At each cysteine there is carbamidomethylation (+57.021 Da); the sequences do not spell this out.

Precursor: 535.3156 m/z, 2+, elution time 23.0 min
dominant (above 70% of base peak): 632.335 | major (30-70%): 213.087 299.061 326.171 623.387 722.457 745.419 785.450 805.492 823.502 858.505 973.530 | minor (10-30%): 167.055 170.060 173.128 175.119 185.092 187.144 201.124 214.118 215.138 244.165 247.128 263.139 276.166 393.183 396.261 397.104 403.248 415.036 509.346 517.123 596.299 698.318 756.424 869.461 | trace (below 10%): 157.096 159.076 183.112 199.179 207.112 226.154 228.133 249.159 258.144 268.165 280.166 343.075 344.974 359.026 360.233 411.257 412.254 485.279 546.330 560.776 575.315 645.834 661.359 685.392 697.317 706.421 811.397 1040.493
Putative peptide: KPAVINVTID
Confidence: 99%
Modified residues: none; Mass error: -1.2 ppm; Intensity explained: 22%; Observed mass: 1068.617 Da; Residues the ladder does not order: K1-P2, A3-V4, I9-D10
Labelled peaks: b2 226.154; y2 247.128; internal PAV 268.165; b3-NH3 280.166; b4 396.261; b8-H2O^2 403.248; b8^2 412.254; b5 509.346; b6 623.387; b7 722.457; y7-NH3 756.424; b8-H2O 805.492; b8 823.502

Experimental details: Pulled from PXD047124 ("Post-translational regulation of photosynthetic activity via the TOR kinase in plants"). Sample organism: Nicotiana benthamiana. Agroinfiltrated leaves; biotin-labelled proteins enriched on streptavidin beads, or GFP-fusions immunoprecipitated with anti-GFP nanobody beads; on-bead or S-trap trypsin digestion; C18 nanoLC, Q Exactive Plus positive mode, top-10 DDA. Experimental condition: material: leaf; treatment: AZD-8055 (TOR inhibitor); dose: 10 µM. Digestion of the proteins employed trypsin. Which fragmentation method? HCD.